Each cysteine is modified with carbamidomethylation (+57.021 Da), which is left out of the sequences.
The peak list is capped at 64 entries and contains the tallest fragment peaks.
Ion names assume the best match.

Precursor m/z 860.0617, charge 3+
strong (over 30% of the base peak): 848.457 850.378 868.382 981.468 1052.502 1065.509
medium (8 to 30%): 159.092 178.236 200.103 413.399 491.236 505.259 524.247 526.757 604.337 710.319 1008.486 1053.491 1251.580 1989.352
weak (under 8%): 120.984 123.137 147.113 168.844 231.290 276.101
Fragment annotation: 147.11 [y1], 159.09 [imm. W], 200.10 [int AQ], 276.10 [int QM(+15.99)], 491.24 [b10++], 505.26 [y5], 524.25 [b5], 526.76 [b11++], 604.34 [y6], 710.32 [b7], 848.46 [y8], 850.38 [b9-H2O], 868.38 [b9], 981.47 [b10], 1008.49 [y9], 1052.50 [b11], 1065.51 [y10], 1251.58 [y11]
Best candidate: EVSHAEGSALAQM(+15.99)WGCPFVEASAK, 99%
Molecular formula: C111H168N30O37S2
From protein: small monomeric GTPase (LOC113496469, A0A7E5VT42)
Protein positions: 125-148
Order not shown by the fragments: E1-A5, E6-G7, S8-A9, Q12-M13, P17-F18, E20-A23

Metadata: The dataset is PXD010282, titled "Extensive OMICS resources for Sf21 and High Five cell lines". The study's record names Spodoptera frugiperda and Trichoplusia ni. Experimental condition: strain: High Five; material: cells; extract: tryptic peptides, high pH reversed-phase prefractionated; method: MaxQuant Andromeda peak list, HCD FTMS. Proteolysis was carried out with trypsin. Note that fragments of known charge are reported as if singly charged.